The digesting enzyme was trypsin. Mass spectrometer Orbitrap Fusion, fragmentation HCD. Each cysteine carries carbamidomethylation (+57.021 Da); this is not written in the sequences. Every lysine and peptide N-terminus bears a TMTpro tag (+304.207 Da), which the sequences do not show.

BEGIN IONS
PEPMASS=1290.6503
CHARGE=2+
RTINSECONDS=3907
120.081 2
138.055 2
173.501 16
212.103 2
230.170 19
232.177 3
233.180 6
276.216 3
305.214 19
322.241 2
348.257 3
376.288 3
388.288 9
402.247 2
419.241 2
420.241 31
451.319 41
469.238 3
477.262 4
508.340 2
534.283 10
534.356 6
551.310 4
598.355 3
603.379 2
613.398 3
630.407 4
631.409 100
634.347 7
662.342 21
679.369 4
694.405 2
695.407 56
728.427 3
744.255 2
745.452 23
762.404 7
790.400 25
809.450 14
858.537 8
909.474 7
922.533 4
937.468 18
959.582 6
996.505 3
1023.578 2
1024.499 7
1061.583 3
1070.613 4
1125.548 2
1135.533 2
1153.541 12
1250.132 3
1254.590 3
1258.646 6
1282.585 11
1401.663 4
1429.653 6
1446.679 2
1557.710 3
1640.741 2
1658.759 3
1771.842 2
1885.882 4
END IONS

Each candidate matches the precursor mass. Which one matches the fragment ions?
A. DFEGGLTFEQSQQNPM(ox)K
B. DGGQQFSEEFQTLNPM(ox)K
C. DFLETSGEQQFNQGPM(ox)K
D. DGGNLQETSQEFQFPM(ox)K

The answer is B, DGGQQFSEEFQTLNPM(ox)K. b and y ions with a match: 7 for A, 20 for B, 7 for C and 7 for D.

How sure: confident, 99%
Ion assignments: [(631.409, "y3-CH4SO+"), (695.407, "y3+"), (451.319, "y1+"), (420.241, "b1+"), (790.400, "b5+"), (745.452, "y4-CH4SO+"), (662.342, "b4+"), (305.214, "whole tag"), (937.468, "b6+"), (809.450, "y4+"), (1153.541, "b8+"), (1282.585, "b9+"), (534.283, "b3+"), (858.537, "y5-CH4SO+"), (1024.499, "b7+"), (909.474, "a6+"), (634.347, "a4+"), (762.404, "a5+"), (1258.646, "parent-CH4SO++"), (1429.653, "b10+"), (959.582, "y6-CH4SO+"), (534.356, "y2-CH4SO+"), (1885.882, "b14+"), (922.533, "y5+"), (477.262, "b2+"), (1401.663, "a10+"), (1557.710, "b11+"), (1254.590, "a9+"), (996.505, "a7+"), (598.355, "y2+"), (1658.759, "b12+"), (212.103, "NP internal"), (1125.548, "a8+"), (120.081, "immonium F"), (1023.578, "y6+"), (1771.842, "b13+"), (1135.533, "b8-H2O+"), (1640.741, "b12-H2O+")]